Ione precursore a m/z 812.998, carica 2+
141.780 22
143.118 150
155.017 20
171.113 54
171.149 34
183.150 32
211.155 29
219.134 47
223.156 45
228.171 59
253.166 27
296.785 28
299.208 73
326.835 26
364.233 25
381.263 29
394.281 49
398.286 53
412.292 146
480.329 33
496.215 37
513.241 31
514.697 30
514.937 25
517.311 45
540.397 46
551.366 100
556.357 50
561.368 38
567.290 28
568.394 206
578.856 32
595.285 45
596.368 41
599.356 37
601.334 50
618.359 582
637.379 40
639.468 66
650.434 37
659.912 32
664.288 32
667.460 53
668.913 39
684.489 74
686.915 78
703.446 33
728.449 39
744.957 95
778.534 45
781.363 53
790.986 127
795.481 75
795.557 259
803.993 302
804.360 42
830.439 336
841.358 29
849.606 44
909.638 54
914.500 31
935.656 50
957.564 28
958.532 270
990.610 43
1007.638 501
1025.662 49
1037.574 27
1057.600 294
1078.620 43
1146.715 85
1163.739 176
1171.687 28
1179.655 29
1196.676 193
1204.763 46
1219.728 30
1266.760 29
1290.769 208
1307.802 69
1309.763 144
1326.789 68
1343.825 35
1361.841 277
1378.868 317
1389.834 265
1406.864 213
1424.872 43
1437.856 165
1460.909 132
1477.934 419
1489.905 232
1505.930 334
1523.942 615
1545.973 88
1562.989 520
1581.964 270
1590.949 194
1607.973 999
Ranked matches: {"AVKIRVKPDRSGVVT": "confident, 99%"}
Mods: none
Formula: C71H129N23O20
Bond coverage: 11 of 14
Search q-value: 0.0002
From protein: Electron transfer flavoprotein subunit beta (etfb-1, Q9TXI4)
Species: Caenorhabditis elegans
Neutral mass: 1623.981 Da
Termini: one end was not made by the enzyme
Interpreted peaks: {"y6": 618.359, "b9": 1007.638, "a14": 1477.934, "y8": 830.439, "b14": 1505.930, "a13": 1378.868, "precursor-H2O²⁺": 803.993, "y10": 1057.600, "y9": 958.532, "b13-NH3": 1389.834, "b7": 795.557, "b13": 1406.864, "b12-NH3": 1290.769, "b5": 568.394, "y11-NH3": 1196.676, "b10": 1163.739, "y13-NH3": 1437.856, "a2": 143.118, "b4": 412.292, "y12-NH3": 1309.763, "b5-NH3": 551.366, "b14-NH3²⁺": 744.957, "b10-NH3": 1146.715, "b3": 299.208, "b12": 1307.802, "y12": 1326.789, "a6": 639.468, "internal VK": 228.171, "b2": 171.113, "b6": 667.460, "b7²⁺": 398.286, "y6-NH3": 601.334, "b4-H2O": 394.281, "y2": 219.134, "a5": 540.397, "b7-NH3": 778.534, "b9-NH3": 990.610, "b6-NH3": 650.434, "internal PDRSG": 513.241}

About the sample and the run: Taxonomy: Caenorhabditis elegans. Sample conditions: strain: syp-4::ha(ie29); gfp::cosa-1(meIs8); genotype: HA-tagged SYP-4, GFP-tagged COSA-1; material: meiotic nuclei from germline; time: young adult (48 hours after L1); medium: peptone-enriched nematode growth medium with E. coli OP50; treatment: bait: anti-HA antibody (SYP-4::HA); extract: anti-HA immunoprecipitation, in-gel digestion. The proteins had been digested by chymotrypsin.